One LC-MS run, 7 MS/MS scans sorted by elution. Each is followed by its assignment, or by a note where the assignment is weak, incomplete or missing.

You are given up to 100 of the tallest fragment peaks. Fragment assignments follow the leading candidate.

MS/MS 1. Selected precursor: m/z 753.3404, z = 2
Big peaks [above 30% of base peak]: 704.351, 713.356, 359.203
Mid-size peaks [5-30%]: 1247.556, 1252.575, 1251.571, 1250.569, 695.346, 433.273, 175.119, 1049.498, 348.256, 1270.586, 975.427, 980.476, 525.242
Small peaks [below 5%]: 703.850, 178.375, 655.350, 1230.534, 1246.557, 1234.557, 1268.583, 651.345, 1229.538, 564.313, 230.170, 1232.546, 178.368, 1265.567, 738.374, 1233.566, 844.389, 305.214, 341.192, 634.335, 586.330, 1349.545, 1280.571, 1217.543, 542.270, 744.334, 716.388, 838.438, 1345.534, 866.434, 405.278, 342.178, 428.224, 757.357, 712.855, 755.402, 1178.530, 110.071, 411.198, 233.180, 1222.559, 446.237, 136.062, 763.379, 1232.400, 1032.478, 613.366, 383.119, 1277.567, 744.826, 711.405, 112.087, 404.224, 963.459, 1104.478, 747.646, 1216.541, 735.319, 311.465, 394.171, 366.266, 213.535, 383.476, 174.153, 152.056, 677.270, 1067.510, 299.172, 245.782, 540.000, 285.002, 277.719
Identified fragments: 175.119 (y1 +R), 359.203 (y3 +PS), 433.273 (b1 +[TMTpro]-Q), 564.313 (b2 +M), 651.345 (b3 +S), 738.374 (b4 +S), 866.434 (b5 +Q), 980.476 (b6 +N), 341.192 (y3-H2O), 342.178 (y3-NH3), 428.224 (y4-H3PO4), 542.270 (y5-H3PO4), 757.357 (y7-H3PO4), 844.389 (y8-H3PO4), 975.427 (y9-H3PO4), 963.459 (b6-NH3), 1049.498 (b7-H3PO4), 405.278 (a1), 838.438 (a5), 704.351 (prec-H3PO4(2+)), 744.334 (prec-H2O(2+)), 744.826 (prec-NH3(2+)), 112.087 (immonium R-NH3), 305.214 (intact tag)
Assignment: [TMTpro]-QMSSQNS[Phospho]PSR
Probability: 99%
Species: Mus musculus

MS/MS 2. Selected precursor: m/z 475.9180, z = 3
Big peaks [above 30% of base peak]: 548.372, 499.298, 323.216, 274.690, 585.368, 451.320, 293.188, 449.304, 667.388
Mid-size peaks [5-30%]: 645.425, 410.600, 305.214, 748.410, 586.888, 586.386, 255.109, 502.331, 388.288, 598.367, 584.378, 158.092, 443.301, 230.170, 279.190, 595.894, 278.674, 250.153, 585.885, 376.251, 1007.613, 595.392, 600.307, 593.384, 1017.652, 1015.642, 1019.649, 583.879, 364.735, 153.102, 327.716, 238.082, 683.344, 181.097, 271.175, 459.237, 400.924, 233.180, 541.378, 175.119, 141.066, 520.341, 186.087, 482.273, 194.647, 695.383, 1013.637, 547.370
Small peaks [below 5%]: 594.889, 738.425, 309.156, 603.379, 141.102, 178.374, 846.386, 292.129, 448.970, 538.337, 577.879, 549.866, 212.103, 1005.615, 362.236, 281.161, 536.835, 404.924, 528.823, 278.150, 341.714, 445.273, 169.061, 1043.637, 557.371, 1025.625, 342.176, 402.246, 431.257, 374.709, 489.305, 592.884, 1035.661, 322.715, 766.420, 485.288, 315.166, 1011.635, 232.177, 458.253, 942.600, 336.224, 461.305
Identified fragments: 451.320 (y1 +K[TMTpro]), 548.372 (y2 +P), 274.690 (y2(2+)), 645.425 (y3 +P), 323.216 (y3(2+)), 362.236 (b1 +[TMTpro]-G), 499.298 (b2 +H), 250.153 (b2(2+)), 683.344 (b4-H3PO4), 342.176 (b4-H3PO4(2+)), 305.214 (intact tag)
Assignment: [TMTpro]-GHS[Phospho]DPPK[TMTpro]
Probability: 70%
Alternatives: other (30%)

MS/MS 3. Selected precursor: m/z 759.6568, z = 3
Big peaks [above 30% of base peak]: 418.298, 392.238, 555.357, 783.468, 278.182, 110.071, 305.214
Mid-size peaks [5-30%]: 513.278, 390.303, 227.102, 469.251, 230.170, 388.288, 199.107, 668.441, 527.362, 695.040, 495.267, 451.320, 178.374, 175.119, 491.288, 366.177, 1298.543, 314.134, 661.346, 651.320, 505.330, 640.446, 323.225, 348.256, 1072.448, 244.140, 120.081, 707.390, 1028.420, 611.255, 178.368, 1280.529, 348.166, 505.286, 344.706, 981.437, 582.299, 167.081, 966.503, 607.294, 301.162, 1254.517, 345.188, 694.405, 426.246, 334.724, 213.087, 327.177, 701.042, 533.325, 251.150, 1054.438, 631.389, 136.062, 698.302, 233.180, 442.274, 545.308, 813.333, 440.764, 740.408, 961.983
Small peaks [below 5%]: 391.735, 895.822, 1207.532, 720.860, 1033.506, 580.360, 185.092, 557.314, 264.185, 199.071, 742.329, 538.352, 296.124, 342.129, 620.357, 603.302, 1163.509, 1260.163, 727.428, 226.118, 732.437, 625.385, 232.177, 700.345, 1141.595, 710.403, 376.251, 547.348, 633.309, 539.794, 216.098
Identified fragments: 175.119 (y1 +R), 611.255 (y5), 418.298 (b1 +[TMTpro]-I), 555.357 (b2 +H), 278.182 (b2(2+)), 668.441 (b3 +I), 334.724 (b3(2+)), 783.468 (b4 +D), 392.238 (b4(2+)), 440.764 (b5(2+) +P), 505.286 (b6(2+) +E), 244.140 (y2-H3PO4), 345.188 (y3-H3PO4), 513.278 (y5-H3PO4), 539.794 (b7-H2O(2+)), 390.303 (a1), 527.362 (a2), 640.446 (a3), 185.092 (int. DP-CO), 199.107 (int. PE-CO), 213.087 (int. DP), 216.098 (int. SQ), 227.102 (int. PE), 251.150 (int. HI), 296.124 (int. PES-H2O), 314.134 (int. PES), 342.129 (int. DPE), 366.177 (int. HID), 110.071 (immonium H), 305.214 (intact tag)
Assignment: [TMTpro]-IHIDPESQDC[Carbamidomethyl]S[Phospho]PATS[Phospho]R
Probability: 70%
Alternatives: [TMTpro]-IHIDPES[Phospho]QDC[Carbamidomethyl]SPATS[Phospho]R (20%); [TMTpro]-IHIDPESQDC[Carbamidomethyl]S[Phospho]PAT[Phospho]SR (5%)
The fragments leave the site open.
Species: Mus musculus

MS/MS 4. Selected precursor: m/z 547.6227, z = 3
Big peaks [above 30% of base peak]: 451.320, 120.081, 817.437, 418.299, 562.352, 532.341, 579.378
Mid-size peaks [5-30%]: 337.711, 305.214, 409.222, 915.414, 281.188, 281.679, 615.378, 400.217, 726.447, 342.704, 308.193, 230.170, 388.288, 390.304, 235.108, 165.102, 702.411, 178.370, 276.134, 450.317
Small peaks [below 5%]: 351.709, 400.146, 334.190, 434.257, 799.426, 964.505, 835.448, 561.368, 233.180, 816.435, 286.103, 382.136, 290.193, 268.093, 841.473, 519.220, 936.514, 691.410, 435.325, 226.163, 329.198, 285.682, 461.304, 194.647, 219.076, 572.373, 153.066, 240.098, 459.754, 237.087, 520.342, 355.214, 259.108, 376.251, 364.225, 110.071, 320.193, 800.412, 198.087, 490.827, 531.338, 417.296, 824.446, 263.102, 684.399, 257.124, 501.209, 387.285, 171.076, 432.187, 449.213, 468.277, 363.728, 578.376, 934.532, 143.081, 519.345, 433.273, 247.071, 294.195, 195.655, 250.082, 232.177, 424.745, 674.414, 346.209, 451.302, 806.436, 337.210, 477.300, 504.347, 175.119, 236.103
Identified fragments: 451.320 (y1 +K[TMTpro]), 226.163 (y1(2+)), 579.378 (y2 +Q), 290.193 (y2(2+)), 726.447 (y3 +F), 363.728 (y3(2+)), 841.473 (y4 +D), 418.299 (b1 +[TMTpro]-L), 532.341 (b2 +N), 915.414 (b5 +T[Phospho]SD), 561.368 (y2-H2O), 562.352 (y2-NH3), 281.679 (y2-NH3(2+)), 355.214 (y3-NH3(2+)), 824.446 (y4-NH3), 615.378 (b3-H3PO4), 702.411 (b4-H3PO4), 817.437 (b5-H3PO4), 964.505 (b6-H3PO4), 390.304 (a1), 504.347 (a2), 235.108 (int. DF-CO), 263.102 (int. DF), 276.134 (int. FQ), 120.081 (immonium F), 305.214 (intact tag)
Assignment: [TMTpro]-LNT[Phospho]SDFQK[TMTpro]
Probability: 90%
Alternatives: [TMTpro]-LNTS[Phospho]DFQK[TMTpro] (5%)
The fragments leave the site open.
Species: Mus musculus

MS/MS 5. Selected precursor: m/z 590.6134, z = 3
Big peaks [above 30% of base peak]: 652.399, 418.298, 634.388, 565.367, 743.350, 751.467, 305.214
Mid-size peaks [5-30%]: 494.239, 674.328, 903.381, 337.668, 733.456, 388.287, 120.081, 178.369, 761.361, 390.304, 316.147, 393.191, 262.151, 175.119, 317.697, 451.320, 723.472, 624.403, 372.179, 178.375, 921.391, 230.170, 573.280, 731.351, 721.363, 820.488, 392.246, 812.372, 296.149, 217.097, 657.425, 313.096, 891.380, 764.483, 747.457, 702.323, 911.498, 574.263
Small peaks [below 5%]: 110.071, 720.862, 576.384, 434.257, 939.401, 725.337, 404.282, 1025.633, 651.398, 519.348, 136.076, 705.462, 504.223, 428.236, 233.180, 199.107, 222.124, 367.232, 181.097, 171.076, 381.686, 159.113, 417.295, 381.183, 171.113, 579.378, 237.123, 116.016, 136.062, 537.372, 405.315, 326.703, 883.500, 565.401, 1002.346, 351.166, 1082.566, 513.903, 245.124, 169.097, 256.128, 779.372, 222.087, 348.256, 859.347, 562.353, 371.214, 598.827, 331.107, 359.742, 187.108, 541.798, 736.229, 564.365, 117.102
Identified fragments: 175.119 (y1 +R), 262.151 (y2 +S), 393.191 (y3 +M), 494.239 (y4 +T), 296.149 (y5(2+) +P), 418.298 (b1 +[TMTpro]-L), 565.367 (b2 +F), 652.399 (b3 +S), 751.467 (b4 +V), 911.498 (b5 +C[Carbamidomethyl]), 245.124 (y2-NH3), 573.280 (y5-H2O), 574.263 (y5-NH3), 674.328 (y6-H3PO4), 337.668 (y6-H3PO4(2+)), 761.361 (y7-H3PO4), 381.183 (y7-H3PO4(2+)), 921.391 (y8-H3PO4), 1002.346 (y8-NH3), 634.388 (b3-H2O), 733.456 (b4-H2O), 390.304 (a1), 537.372 (a2), 624.403 (a3), 723.472 (a4), 883.500 (a5), 159.113 (int. SV-CO), 169.097 (int. SV-H2O), 171.113 (int. PT-CO), 181.097 (int. PT-H2O), 187.108 (int. SV), 199.107 (int. PT), 120.081 (immonium F), 305.214 (intact tag)
Assignment: [TMTpro]-LFSVC[Carbamidomethyl]ST[Phospho]PTMSR
Probability: 98%
Species: Mus musculus

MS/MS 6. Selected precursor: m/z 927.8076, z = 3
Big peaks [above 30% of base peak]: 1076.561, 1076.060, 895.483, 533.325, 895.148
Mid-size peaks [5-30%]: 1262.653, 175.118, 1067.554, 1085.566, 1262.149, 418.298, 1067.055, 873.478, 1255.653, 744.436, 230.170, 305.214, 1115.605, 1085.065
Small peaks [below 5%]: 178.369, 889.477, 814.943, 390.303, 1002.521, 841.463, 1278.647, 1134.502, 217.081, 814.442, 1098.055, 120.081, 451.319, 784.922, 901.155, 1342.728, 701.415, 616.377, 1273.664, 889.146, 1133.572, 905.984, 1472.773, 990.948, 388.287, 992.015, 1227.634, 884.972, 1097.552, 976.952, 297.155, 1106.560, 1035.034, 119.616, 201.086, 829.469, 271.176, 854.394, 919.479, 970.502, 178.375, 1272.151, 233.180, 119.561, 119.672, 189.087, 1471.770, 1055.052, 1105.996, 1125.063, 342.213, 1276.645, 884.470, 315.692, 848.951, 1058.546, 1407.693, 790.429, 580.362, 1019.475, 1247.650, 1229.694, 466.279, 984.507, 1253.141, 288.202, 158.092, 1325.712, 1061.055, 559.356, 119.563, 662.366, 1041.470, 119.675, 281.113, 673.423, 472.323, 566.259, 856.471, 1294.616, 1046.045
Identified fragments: 175.118 (y1 +R), 288.202 (y2 +L), 472.323 (y4 +IA), 559.356 (y5 +S), 616.377 (y6 +G), 744.436 (y7 +Q), 873.478 (y8 +E), 1002.521 (y9 +E), 1115.605 (y10 +L), 1342.728 (y12 +NL), 1471.770 (y13 +E), 814.442 (y14(2+) +R), 418.298 (b1 +[TMTpro]-L), 533.325 (b2 +D), 701.415 (b4 +PA), 829.469 (b5 +Q), 158.092 (y1-NH3), 271.176 (y2-NH3), 342.213 (y3-NH3), 984.507 (y9-H2O), 1325.712 (y12-NH3), 848.951 (y15-H3PO4(2+)), 884.470 (y16-H3PO4(2+)), 992.015 (y18-H3PO4(2+)), 1076.060 (y20-H3PO4(2+)), 1133.572 (y21-H3PO4(2+)), 784.922 (b12-H3PO4(2+)), 841.463 (b13-H3PO4(2+)), 905.984 (b14-H3PO4(2+)), 1106.560 (b18-H3PO4(2+)), 390.303 (a1), 673.423 (a4), 895.148 (prec-H3PO4(3+)), 297.155 (int. PAQ), 305.214 (intact tag), 814.943 (y14(2+)+i), 884.972 (y16-H3PO4(2+)+i), 895.483 (prec-H3PO4(3+)+i), 1076.561 (y20-H3PO4(2+)+i), 1472.773 (y13+i)
Assignment: [TMTpro]-LDPAQSAS[Phospho]RENLLEEQGSIALR
Probability: 90%
Alternatives: [TMTpro]-LDPAQS[Phospho]ASRENLLEEQGSIALR (10%)
The fragments leave the site open.
Species: Mus musculus

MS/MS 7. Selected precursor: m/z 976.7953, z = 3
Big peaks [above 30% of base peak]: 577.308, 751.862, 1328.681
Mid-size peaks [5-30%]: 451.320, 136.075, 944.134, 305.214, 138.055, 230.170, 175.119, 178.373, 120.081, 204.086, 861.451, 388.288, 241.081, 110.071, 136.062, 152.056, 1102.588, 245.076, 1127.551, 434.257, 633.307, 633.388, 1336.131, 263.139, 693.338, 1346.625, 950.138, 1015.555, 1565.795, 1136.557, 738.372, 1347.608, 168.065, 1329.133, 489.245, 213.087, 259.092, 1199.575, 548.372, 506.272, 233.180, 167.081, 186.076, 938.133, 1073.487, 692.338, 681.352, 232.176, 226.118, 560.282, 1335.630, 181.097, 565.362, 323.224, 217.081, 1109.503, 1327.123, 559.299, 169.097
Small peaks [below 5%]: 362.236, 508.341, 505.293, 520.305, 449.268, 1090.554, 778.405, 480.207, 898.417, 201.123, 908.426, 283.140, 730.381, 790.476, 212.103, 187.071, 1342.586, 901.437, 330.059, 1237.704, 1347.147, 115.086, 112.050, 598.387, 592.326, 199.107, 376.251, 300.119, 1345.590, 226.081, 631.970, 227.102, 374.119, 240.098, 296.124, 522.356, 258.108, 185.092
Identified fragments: 175.119 (y1 +R), 506.272 (y4 +PFS), 577.308 (y5 +A), 692.338 (y6 +D), 1015.555 (y9 +PLL), 1102.588 (y10 +S), 1328.681 (y12 +PE), 434.257 (b1 +[TMTpro]-E), 505.293 (b2 +A), 592.326 (b3 +S), 778.405 (b4 +W), 1109.503 (b7 +SED), 633.307 (b8(2+) +R), 489.245 (y4-NH3), 559.299 (y5-H2O), 560.282 (y5-NH3), 1565.795 (y15-H3PO4), 861.451 (y16-H3PO4(2+)), 901.437 (y16-H2O(2+)), 751.862 (b11-H3PO4(2+)), 908.426 (b14-H3PO4(2+)), 1127.551 (b18-H3PO4(2+)), 944.134 (prec-H3PO4(3+)), 167.081 (int. SP-H2O), 169.097 (int. AP), 185.092 (int. SP), 187.071 (int. DA), 199.107 (int. PE-CO), 217.081 (int. SE), 227.102 (int. PE), 245.076 (int. ED), 120.081 (immonium F), 305.214 (intact tag)
Assignment: [TMTpro]-EASWSEDRPGT[Phospho]PESPLLDAPFSR
Probability: 99%
Species: Mus musculus

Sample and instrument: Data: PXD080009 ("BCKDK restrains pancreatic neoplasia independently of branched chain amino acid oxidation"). Organism(s): Mus musculus. Mouse pancreas tissue from a KRAS G12D PanIN model was analysed to study the role of BCKDK and BCKDH complex loss in pancreatic neoplasia. Phosphopeptides were enriched and quantified with TMT 16-plex labelling. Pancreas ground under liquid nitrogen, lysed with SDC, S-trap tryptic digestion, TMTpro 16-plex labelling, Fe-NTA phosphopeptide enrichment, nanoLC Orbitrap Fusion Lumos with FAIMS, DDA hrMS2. Recorded for this sample: material: pancreas tissue; extract: phosphopeptide enrichment (Fe-NTA). enzyme=trypsin. The spectra come from Orbitrap Fusion Lumos, and fragmentation was by HCD.